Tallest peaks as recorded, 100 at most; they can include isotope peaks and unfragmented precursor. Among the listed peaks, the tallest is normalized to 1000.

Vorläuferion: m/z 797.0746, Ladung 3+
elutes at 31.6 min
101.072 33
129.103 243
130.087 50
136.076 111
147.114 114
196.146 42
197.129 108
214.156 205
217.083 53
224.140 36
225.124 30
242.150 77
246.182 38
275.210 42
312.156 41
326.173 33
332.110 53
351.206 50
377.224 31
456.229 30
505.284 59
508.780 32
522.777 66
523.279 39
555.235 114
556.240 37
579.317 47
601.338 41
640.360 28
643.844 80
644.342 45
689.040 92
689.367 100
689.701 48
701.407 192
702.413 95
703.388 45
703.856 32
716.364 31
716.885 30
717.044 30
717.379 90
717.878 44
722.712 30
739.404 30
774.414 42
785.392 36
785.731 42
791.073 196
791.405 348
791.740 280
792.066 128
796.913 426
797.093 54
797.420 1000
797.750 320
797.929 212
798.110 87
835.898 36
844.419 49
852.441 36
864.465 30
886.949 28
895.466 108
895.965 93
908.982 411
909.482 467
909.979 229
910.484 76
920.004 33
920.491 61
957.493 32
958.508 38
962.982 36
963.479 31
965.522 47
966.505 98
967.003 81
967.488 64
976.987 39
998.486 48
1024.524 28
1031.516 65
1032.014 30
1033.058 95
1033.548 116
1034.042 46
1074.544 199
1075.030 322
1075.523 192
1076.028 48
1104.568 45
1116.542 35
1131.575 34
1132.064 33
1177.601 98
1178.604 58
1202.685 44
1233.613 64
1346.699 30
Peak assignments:
101.072 → a1
129.103 → y1-H2O
130.087 → y1-NH3
136.076 → imm. Y
147.114 → y1
197.129 → internal-VP
214.156 → a2
217.083 → internal-SE
224.140 → b2-H2O
225.124 → b2-NH3
242.150 → b2
246.182 → y2
312.156 → b3-NH3
332.110 → internal-SED
351.206 → y7++
377.224 → y3
456.229 → internal-PVGAM
505.284 → y5
555.235 → b5-H2O
556.240 → b5-H2O isotope
640.360 → internal-PWTRV
701.407 → y7
702.413 → y7 isotope
716.885 → y13++
791.073 → parent-H2O+++
791.405 → parent-NH3+++
791.740 → parent-NH3+++ isotope
835.898 → b14-H2O++
864.465 → y8
908.982 → y16++
909.482 → y16++ isotope
909.979 → y16++ 2nd isotope
910.484 → y16++ 3rd isotope
957.493 → y17-H2O++
965.522 → y9
966.505 → y17++
967.003 → y17++ isotope
998.486 → b18-NH3++
1074.544 → y19++
1177.601 → y11
1178.604 → y11 isotope
Candidates: {"QLSEDPWTRVPDTYPVGAMVK": 0.99}
Calculated mass: 2388.1784 Da
Explained intensity: 47%
Cleavages seen: 12 of 20
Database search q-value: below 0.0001
From protein: Small ribosomal subunit protein bS1 (C3Y92_01540, A0A4P6HG13)
Protein positions: 451-471
Neutral mass: 2388.202 Da
Order not fixed by the main ion series: Q1-L2, S3-E4, P6-T8, R9-V10, P11-D12, P15-V16, G17-A18

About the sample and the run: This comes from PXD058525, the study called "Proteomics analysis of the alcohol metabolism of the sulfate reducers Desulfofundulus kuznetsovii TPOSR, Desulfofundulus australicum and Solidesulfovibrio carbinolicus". Peptides were produced with trypsin as the protease. The instrument was Orbitrap Exploris 480, and the fragmentation method was HCD.